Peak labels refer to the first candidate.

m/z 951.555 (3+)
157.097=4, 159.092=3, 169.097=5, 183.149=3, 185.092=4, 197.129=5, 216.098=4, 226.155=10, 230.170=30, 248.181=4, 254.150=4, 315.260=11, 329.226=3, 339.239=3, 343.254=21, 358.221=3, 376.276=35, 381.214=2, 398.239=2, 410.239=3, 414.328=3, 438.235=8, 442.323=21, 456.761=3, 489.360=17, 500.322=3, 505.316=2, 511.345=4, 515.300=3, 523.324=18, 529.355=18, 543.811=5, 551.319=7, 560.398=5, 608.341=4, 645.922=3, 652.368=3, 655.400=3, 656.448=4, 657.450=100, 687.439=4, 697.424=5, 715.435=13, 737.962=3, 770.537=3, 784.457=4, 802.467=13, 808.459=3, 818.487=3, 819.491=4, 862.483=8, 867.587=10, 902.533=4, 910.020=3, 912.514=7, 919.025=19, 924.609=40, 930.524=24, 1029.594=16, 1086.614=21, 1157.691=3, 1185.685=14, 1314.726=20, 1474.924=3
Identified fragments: y1 = 376.276, y2 = 489.360, y3 = 560.398, y4 = 657.450, y4(2+) = 329.226, y5 = 770.537, y6 = 867.587, y7 = 924.609, b1 = 343.254, b2 = 442.323, b3 = 529.355, b4 = 715.435, b5 = 802.467, b6 = 930.524, b7 = 1029.594, b8 = 1086.614, b9 = 1185.685, b10 = 1314.726, y13-CH4SO = 1474.924, b3-H2O = 511.345, b4-H2O = 697.424, b5-H2O = 784.457, a1 = 315.260, a2 = 414.328, a4 = 687.439, a6 = 902.533, a9 = 1157.691, int. VG = 157.097, int. PA = 169.097, int. PS = 185.092, int. SQ = 216.098, imm W = 159.092, whole tag = 230.170
Interpretation: [TMT6plex]-IVSWSQVGVEPSIM[Oxidation]GIGPIPAIK[TMT6plex]
How sure: fairly confident, 90%
Formula: C126[13C]8H220N28[15N]2O35S | Order taken from the database: P11-I16

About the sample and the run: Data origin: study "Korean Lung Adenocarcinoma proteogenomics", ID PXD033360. Species: Homo sapiens. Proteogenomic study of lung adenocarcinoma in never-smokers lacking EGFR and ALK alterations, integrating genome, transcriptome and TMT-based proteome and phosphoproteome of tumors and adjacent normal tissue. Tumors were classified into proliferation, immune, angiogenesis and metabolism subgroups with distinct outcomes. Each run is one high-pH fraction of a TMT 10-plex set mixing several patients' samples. Experimental condition: material: lung tissue; clinical group: never-smoker lung adenocarcinoma without EGFR or ALK alteration; extract: tryptic peptides, high-pH reversed-phase fraction, global proteome; fraction: 3. Proteolysis: trypsin. Mass spectrometer: Q Exactive. Fragmentation method: HCD.